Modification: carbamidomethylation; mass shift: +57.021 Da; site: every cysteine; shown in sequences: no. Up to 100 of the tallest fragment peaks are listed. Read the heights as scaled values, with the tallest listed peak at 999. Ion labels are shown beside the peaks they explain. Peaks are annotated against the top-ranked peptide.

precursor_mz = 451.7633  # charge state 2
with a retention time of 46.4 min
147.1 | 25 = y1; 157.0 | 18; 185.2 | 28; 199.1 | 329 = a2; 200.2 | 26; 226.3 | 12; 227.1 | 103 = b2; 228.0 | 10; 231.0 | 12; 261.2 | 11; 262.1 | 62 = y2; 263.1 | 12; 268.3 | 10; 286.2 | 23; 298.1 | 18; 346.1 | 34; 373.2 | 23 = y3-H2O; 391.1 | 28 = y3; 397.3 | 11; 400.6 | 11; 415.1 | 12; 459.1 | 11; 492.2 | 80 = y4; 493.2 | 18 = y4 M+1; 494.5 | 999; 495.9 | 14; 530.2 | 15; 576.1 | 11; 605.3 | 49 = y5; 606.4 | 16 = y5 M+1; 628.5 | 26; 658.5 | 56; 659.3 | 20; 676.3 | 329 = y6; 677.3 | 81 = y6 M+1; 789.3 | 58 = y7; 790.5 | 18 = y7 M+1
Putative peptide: LIALTEDK, very high
Bonds covered: 7 of 7 | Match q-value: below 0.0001 | Protein: Aspartyl/glutamyl-tRNA(Asn/Gln) amidotransferase subunit B (gatB, D6GSC1) | Location: 331-338

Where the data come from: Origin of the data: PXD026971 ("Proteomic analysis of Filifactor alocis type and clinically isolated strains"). This sample is of Filifactor alocis origin. Experimental condition: material: cells; medium: fastidious anaerobe agar; time: 3 days; extract: tryptic digest (PreOmics iST). Digestion enzyme: trypsin. Spectra were acquired by HCD fragmentation; the instrument was Orbitrap Fusion. Fragment m/z values are accurate only to about 0.5.